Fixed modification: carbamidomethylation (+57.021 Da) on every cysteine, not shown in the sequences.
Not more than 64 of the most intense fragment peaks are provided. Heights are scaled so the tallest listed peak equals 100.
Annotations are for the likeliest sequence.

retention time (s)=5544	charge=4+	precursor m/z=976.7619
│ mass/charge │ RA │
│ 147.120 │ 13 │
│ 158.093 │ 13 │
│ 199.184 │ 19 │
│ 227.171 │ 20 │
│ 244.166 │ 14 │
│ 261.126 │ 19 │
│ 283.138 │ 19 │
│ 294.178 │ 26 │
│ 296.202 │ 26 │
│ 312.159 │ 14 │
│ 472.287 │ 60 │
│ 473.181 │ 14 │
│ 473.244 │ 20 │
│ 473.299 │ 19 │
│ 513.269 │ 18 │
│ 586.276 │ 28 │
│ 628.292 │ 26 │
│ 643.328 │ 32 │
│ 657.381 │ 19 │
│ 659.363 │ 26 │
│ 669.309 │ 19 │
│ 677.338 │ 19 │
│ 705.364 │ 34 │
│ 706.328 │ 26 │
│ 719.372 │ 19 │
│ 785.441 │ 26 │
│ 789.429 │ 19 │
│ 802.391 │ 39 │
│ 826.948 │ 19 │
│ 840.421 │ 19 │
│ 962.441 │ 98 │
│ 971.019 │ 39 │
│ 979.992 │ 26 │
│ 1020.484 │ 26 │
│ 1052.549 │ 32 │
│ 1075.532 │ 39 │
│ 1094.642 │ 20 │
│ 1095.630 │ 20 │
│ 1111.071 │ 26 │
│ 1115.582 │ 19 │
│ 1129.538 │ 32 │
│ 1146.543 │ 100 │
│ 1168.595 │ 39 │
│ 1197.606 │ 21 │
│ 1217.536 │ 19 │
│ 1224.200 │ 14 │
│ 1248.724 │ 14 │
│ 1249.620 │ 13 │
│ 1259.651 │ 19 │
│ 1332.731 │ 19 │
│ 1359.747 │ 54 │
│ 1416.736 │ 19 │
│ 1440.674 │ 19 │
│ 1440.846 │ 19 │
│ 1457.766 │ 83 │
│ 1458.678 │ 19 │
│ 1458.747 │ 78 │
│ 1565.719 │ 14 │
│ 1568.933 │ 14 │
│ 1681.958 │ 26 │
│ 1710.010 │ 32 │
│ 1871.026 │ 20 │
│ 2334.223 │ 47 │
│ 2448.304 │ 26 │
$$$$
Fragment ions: 472.287 (y4), 802.391 (y7 +NTD), 962.441 (y8 +C), 1075.532 (y9 +L), 1146.543 (y10 +A), 1259.651 (y11 +I), 1457.766 (y13 +PT), 2448.304 (y22), 227.171 (b2 +LL), 1094.642 (b10), 1359.747 (b12 +HQ), 785.441 (b14++ +PL), 1871.026 (b17 +TEA), 2334.223 (b21), 158.093 (y1-NH3), 1129.538 (y10-NH3), 826.948 (b15-H2O++), 971.019 (b18-NH3++), 1052.549 (b19-NH3++), 199.184 (a2)
Candidates, best first: {"LLIVTDPRADHQPLTEASYVNIPTIALCNTDSPLR": "fairly high"}
Elemental formula: C171H279N47O55S | Theoretical neutral mass: 3903.0200 Da | Backbone bonds with an ion: 14 of 34 | Neutral mass: 3903.018 Da

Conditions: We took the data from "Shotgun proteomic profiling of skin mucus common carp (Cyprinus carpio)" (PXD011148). Sample from Cyprinus carpio. Protease for the digest: trypsin. Spectrometer: TripleTOF 5600.